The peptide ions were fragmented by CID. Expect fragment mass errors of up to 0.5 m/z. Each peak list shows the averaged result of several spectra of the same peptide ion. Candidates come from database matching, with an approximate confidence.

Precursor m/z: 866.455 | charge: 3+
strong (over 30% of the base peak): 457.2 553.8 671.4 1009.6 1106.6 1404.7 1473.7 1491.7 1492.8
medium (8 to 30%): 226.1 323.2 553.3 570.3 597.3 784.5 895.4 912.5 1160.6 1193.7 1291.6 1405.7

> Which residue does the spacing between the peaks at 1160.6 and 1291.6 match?
That is a gap of 131.0, so it matches methionine (M) (residue mass 131.0).

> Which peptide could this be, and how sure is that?
1. Q[Gln->pyro-Glu]LSLQDNLQHMLSPPQITIGPQR [0.99]

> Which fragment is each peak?
- y4, 457.2
- y5, 570.3
- y6, 671.4
- y7, 784.5
- y8, 912.5
- y9, 1009.6
- y10, 1106.6
- y10²⁺, 553.8
- y11, 1193.7
- y11²⁺, 597.3
- b5, 553.3
- b8, 895.4
- b10, 1160.6
- b11, 1291.6
- b12, 1404.7
- b13, 1491.7
- b13-H2O, 1473.7
- b12 13C, 1405.7
- b13 13C, 1492.8

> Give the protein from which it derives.
Ras/Rap GTPase-activating protein SynGAP (Syngap1, Q9QUH6), residues 1021 to 1043.

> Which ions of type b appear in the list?
b5, b8, b10, b11, b12 and b13.

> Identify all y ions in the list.
y4, y5, y6, y7, y8, y9, y10 and y11.